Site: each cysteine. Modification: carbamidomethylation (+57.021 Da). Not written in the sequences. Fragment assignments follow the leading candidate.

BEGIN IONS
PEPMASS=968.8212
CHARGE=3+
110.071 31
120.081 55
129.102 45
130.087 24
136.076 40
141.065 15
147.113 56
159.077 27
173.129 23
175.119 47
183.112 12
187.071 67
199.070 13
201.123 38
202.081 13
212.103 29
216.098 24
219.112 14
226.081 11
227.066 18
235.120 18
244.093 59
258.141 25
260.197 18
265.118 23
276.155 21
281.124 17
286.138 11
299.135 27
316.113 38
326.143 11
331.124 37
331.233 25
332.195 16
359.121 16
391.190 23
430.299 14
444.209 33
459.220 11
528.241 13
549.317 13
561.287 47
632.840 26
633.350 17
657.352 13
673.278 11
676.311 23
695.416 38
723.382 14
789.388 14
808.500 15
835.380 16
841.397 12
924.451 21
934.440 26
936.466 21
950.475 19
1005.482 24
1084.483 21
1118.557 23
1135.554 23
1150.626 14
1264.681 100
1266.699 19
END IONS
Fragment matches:
110.07  immonium H
129.10  y1-H2O
130.09  y1-NH3
147.11  y1
173.13  a2
183.11  b2-H2O
201.12  b2
260.20  y2
281.12  int(PNS-H2O)
299.14  int(PNS)
326.14  int(PNN)
331.12  int(SQD)
331.23  y3
359.12  int(DQD)
430.30  y4
444.21  b4
632.84  y11(2+)
695.42  y6
808.50  y7
924.45  b9-H2O
1264.68  y11
Top candidate: LSQDPNSLSNLDQDLPNNMIHQVAIK [good]
Mods: none | Chemical formula: C123H202N36O43S | Calculated monoisotopic mass: 2903.4447 Da | Bonds covered: 9 of 25 | Specificity: one end was not made by the enzyme

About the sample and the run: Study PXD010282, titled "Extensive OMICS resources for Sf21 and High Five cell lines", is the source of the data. Organisms in this study: Spodoptera frugiperda and Trichoplusia ni. The sample: strain: Sf21; material: cells; extract: tryptic peptides, high pH reversed-phase prefractionated; method: MaxQuant Andromeda peak list, HCD FTMS. The digest was prepared with trypsin. Processing: isotope clusters collapsed and converted to charge 1; other peaks left as measured.